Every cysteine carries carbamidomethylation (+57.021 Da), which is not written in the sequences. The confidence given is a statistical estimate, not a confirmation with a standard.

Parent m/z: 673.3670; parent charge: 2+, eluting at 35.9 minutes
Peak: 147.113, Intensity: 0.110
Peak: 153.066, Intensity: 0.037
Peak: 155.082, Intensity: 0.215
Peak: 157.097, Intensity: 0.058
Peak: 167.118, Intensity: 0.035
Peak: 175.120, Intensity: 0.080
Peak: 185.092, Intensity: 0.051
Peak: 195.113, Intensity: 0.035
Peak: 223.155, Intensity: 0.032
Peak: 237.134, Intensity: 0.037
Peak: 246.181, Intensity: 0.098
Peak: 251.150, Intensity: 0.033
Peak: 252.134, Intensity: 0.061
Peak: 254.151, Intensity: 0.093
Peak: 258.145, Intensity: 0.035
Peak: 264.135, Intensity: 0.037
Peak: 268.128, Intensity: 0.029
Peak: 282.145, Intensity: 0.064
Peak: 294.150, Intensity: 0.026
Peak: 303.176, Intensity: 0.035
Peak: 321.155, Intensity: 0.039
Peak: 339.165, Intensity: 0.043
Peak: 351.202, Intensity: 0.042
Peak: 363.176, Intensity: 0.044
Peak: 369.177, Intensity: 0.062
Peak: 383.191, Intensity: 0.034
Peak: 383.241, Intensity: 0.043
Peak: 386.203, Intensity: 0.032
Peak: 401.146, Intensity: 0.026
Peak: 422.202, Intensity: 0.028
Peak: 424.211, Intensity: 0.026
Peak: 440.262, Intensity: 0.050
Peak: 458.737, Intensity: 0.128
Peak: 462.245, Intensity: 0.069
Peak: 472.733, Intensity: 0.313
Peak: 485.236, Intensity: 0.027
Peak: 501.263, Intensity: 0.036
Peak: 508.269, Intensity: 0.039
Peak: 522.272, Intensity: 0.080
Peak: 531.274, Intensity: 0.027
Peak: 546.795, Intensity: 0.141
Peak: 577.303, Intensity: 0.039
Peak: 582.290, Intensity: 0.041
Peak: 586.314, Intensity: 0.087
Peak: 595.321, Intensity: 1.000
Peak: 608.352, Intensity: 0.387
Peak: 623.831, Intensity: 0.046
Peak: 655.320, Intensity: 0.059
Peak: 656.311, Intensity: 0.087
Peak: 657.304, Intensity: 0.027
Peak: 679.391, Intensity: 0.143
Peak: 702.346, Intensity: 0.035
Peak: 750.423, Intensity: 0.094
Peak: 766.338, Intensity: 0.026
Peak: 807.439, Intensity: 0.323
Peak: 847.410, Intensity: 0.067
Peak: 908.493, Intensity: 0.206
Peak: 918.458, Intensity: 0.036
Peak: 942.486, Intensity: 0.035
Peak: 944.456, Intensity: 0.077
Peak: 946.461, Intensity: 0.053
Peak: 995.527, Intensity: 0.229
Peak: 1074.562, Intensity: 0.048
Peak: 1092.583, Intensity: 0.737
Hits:
1. VGPPSTGAAPAGHVK (0.99)
Modified residues: none
Theoretical neutral mass: 1344.7150 Da
Precursor error: +3.3 ppm
Backbone bonds with an ion: 13 of 14
Neutral mass: 1344.719 Da
Order not fixed by the main ion series: P10-A11
Identified fragments:
y13²⁺: 595.32
y12: 1092.58
y6: 608.35
y9: 807.44
y11: 995.53
int GP: 155.08
y10: 908.49
y7: 679.39
y12²⁺: 546.80
y1: 147.11
y2: 246.18
y8: 750.42
b3: 254.15
y13-H2O²⁺: 586.31
int PAGHV: 462.25
int PPS: 282.15
int GPP: 252.13
b2: 157.10
int PS: 185.09
y4: 440.26
y12-H2O: 1074.56
y14²⁺: 623.83
int PAGH: 363.18
y3: 383.24
int GPPS: 339.17
b4: 351.20
int PPS-H2O: 264.14
int HV: 237.13
int PP: 195.11
int PP-CO: 167.12
int PPST: 383.19
int PSTGAA: 485.24

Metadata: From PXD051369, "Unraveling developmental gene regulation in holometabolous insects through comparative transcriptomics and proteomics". The biological source of the sample is Bombyx mori. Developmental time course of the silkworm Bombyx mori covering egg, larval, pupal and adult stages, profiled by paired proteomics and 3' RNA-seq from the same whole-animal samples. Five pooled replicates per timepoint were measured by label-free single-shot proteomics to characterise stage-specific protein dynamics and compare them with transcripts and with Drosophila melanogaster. Conditions of this sample: material: whole animal; time: egg, freshly laid (white); stage: egg. Proteolysis was carried out with trypsin. Spectra from Orbitrap Exploris 480, fragmentation method HCD.